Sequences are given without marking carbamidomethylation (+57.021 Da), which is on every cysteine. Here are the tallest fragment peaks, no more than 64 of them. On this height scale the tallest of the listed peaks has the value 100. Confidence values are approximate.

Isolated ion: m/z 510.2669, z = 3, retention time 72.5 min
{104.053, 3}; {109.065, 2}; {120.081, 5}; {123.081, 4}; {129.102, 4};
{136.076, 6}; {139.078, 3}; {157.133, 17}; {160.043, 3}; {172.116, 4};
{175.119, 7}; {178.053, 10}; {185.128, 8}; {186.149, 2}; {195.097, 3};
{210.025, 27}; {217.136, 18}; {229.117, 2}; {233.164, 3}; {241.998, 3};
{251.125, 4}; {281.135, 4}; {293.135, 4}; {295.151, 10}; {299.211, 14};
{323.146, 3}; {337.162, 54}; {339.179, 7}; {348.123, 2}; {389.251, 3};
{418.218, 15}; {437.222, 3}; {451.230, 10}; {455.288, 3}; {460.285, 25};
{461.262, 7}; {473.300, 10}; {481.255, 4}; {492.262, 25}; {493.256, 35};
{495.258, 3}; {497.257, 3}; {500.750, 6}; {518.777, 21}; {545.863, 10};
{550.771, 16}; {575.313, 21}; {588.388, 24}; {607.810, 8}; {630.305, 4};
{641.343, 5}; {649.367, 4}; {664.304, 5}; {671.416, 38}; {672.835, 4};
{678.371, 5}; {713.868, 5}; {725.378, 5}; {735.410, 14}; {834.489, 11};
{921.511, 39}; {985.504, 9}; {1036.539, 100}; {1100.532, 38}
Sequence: ALMIDSYM[+15.9949]KATLR
Assignment confidence: 0.99
Other candidates: none
PTMs: oxidation on M8 | Chemical formula: C66H113N17O20S2 | Calculated mass: 1527.7789 Da | Error: -0.0 ppm | Matched intensity: 51% | Neutral mass: 1527.779 Da | Residues the ladder does not order: A1-L2, M3-I4, S6-Y7, T11-L12
Fragment matches: 1036.539 [y9-CH4SO], 921.511 [y8-CH4SO], 1100.532 [y9], 671.416 [y6-CH4SO], 493.256 [y8²⁺], 460.285 [y4], 588.388 [y5], 157.133 [a2], 550.771 [y9²⁺], 735.410 [y6], 985.504 [y8], 185.128 [b2], 461.262 [y8-CH4SO²⁺], 175.119 [y1], 136.076 [imm(Y)], 672.835 [y11²⁺], 389.251 [y3], 104.053 [imm(M)]

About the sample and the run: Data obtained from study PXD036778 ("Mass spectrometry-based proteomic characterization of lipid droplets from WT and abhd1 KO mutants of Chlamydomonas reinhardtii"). The biological material was derived from Chlamydomonas reinhardtii. Lipid droplets isolated by sucrose gradient flotation from French-press lysed N-starved cells, detergent and salt washed, trypsin digested, nanoLC-MS/MS on Q Exactive HF, label-free. Conditions of this sample: material: isolated lipid droplets; treatment: nitrogen starvation; genotype: wild type. The peptides come from proteins digested with trypsin. Spectrometer: Q Exactive HF.